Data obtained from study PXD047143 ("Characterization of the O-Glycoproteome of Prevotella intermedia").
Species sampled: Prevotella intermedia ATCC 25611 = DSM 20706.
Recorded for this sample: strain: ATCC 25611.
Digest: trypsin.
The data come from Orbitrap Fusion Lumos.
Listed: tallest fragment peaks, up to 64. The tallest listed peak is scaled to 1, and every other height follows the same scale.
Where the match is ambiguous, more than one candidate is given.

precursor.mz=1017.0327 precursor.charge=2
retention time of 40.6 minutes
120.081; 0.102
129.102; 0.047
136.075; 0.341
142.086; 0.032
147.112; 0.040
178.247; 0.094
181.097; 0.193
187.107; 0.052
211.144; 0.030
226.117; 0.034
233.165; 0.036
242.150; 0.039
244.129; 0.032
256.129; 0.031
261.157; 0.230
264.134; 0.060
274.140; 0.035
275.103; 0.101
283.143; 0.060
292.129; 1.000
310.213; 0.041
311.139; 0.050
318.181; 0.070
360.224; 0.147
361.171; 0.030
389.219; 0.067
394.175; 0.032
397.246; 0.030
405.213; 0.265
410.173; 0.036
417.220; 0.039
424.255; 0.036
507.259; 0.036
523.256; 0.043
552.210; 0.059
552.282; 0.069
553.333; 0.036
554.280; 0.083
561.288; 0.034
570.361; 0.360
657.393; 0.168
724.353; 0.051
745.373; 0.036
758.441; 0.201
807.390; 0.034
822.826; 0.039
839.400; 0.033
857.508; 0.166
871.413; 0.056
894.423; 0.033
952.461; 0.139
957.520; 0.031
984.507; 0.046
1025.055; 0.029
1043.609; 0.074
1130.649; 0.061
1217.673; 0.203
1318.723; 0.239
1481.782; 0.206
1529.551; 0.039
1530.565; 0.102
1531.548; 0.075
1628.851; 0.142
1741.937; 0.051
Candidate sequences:
- YQIFYTSSK(+58.01)VTSPIVNK | medium, 75%
Measured neutral mass: 2032.051 Da
Fragment ions:
- 120.081: imm. F
- 129.102: y1-18
- 136.075: imm. Y
- 147.112: y1
- 211.144: int PI
- 242.150: int QI
- 244.129: y2-17
- 256.129: int SK(+58.01)-18
- 261.157: y2
- 264.134: a2
- 274.140: int SK(+58.01)
- 275.103: b2-17
- 283.143: int FY-28
- 292.129: b2
- 310.213: int PIV
- 311.139: int FY
- 360.224: y3
- 361.171: int SSK(+58.01)
- 389.219: int QIF
- 397.246: int SPIV
- 405.213: b3
- 424.255: int PIVN
- 552.282: b4
- 553.333: y5-17
- 570.361: y5
- 657.393: y6
- 758.441: y7
- 857.508: y8
- 1043.609: y9
- 1130.649: y10
- 1217.673: y11
- 1318.723: y12
- 1481.782: y13
- 1628.851: y14
- 1741.937: y15